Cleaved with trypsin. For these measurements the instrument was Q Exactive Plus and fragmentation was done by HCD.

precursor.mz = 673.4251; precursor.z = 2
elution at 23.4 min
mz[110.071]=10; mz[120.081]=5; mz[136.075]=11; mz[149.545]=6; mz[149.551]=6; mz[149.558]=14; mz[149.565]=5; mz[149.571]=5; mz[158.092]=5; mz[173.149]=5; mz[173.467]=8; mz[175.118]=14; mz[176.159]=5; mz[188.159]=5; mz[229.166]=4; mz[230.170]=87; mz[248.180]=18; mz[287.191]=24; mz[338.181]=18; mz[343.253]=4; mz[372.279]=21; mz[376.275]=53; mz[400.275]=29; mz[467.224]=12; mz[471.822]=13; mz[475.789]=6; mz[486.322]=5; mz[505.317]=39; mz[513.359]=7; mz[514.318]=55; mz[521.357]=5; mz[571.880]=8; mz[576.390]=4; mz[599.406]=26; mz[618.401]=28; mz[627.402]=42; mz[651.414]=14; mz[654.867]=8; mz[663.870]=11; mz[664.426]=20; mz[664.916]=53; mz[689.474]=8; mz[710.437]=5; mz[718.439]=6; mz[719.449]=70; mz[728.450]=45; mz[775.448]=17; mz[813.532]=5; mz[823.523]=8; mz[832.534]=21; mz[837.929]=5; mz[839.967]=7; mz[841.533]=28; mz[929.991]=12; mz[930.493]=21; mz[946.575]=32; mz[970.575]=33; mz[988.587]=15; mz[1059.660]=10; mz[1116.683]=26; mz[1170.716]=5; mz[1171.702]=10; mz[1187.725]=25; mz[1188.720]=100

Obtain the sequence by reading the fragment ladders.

Taking the precursor at m/z 673.4251 with its charge of 2+, we get a neutral mass of 1344.836 Da.

y ions, from the C-terminus, starting at water plus a proton (19.018):
y1 376.275: +357.257 = K(+229.16)
y2 505.317: +129.042 = E
y3 618.401: +113.084 = L/I
y4 719.449: +101.048 = T
y5 832.534: +113.085 = L/I
y6 946.575: +114.041 = N
y7 1059.660: +113.085 = L/I
Last y -> MH+ (whole peptide): 286.18 = G with the terminal +229.16

b series, read from the N-terminus, starting from a proton (1.007):
b1 287.191: +286.184 = G with the terminal +229.16
b2 400.275: +113.084 = L/I
b3 514.318: +114.043 = N
b4 627.402: +113.084 = L/I
b5 728.450: +101.048 = T
b6 841.533: +113.083 = L/I
b7 970.575: +129.042 = E
(MH+ - H2O) less the final b ion: 357.26 = K(+229.16)

(tmt)-GLNITIEK(tmt) matches; calculated mass 1344.838 Da. Caveat: nothing in these steps tells L from I.

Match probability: 99%
Fragment matches:
y1+: 376.275
y2+: 505.317
y3+: 618.401
y4+: 719.449
y5+: 832.534
y6+: 946.575
y7+: 1059.660
b1+: 287.191
b2+: 400.275
b3+: 514.318
b4+: 627.402
b5+: 728.450
b6+: 841.533
b7+: 970.575
b5-H2O+: 710.437
b6-H2O+: 823.523
a2+: 372.279
a3+: 486.322
a4+: 599.406
a6+: 813.532
p-H2O++: 664.426
p-NH3++: 664.916
whole tag: 230.170